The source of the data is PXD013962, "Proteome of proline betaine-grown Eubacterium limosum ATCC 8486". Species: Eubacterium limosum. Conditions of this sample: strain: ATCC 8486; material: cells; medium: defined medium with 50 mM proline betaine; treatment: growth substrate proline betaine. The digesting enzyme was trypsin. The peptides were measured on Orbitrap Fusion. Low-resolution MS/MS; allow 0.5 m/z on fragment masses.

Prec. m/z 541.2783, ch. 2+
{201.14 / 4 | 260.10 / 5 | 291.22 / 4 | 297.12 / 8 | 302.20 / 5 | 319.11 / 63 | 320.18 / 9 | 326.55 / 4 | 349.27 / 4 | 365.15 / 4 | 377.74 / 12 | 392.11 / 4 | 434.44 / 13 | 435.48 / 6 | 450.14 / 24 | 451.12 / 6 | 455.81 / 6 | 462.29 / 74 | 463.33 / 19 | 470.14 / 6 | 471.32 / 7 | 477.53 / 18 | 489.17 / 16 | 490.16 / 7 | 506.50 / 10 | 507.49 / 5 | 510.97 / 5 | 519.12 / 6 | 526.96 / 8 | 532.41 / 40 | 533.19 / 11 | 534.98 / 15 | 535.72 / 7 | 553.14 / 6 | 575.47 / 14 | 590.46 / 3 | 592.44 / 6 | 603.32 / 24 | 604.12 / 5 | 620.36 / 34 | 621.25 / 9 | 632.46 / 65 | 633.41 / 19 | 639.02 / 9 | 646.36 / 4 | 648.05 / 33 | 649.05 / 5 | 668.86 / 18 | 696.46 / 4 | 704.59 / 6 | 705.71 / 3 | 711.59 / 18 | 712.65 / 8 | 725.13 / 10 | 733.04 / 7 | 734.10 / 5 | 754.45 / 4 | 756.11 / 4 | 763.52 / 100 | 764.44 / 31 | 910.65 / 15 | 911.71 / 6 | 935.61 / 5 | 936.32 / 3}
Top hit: NGFMGIPFAK - confident, 99%
Mods: none | Elemental formula: C51H76N12O12S | Precursor error: -0.5 ppm | Matched intensity: 64% | Protein: Acyl-CoA dehydrogenase (B2M23_01180, A0AAC9W1U1) | Protein positions: 48-57 | Precursor neutral mass: 1080.542 Da | Order not fixed by the main ion series: N1-G2, F8-A9
Ion assignments: 365.15: y3 +FAK, 462.29: y4 +P, 575.47: y5 +I, 632.46: y6 +G, 763.52: y7 +M, 910.65: y8 +F, 455.81: y8++, 319.11: b3 +NGF, 450.14: b4 +M, 620.36: b6 +GI, 935.61: b9 +PFA, 201.14: y2-NH3, 302.20: b3-NH3, 489.17: b5-H2O, 603.32: b6-NH3, 291.22: a3, 532.41: parent-H2O++, 451.12: b4 M+1, 463.33: y4 M+1, 604.12: b6-NH3 M+1, 621.25: b6 M+1, 633.41: y6 M+1, 764.44: y7 M+1, 911.71: y8 M+1